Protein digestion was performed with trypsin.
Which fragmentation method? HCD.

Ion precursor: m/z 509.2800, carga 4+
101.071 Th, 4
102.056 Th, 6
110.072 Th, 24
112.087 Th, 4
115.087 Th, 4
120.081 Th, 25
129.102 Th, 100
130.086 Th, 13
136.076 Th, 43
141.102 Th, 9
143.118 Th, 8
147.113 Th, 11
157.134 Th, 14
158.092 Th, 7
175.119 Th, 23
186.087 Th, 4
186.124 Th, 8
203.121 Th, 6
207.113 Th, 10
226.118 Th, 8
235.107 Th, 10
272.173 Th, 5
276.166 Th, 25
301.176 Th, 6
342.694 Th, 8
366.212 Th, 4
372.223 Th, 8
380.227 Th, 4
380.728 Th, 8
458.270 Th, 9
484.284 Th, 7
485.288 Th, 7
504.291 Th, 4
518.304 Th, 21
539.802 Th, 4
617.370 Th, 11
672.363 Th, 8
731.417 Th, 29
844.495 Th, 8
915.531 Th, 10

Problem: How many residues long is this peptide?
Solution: The peptide has 19 residues.

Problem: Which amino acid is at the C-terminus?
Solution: R (arginine).

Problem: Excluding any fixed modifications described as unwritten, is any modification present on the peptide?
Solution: None.

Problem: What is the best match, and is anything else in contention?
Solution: GKKVDGSVNAYAINVSQKR, 0.90

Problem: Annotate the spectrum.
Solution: 101.071 = Q immonium, 112.087 = R-NH3 immonium, 136.076 = Y immonium, 158.092 = y1-NH3, 175.119 = y1, 186.124 = b2, 366.212 = y6++, 458.270 = y8++, 518.304 = y4, 539.802 = y9++, 617.370 = y5, 672.363 = b7, 731.417 = y6, 844.495 = y7, 915.531 = y8

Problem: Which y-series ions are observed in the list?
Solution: y1, y4, y5, y6, y7, y8 and y9.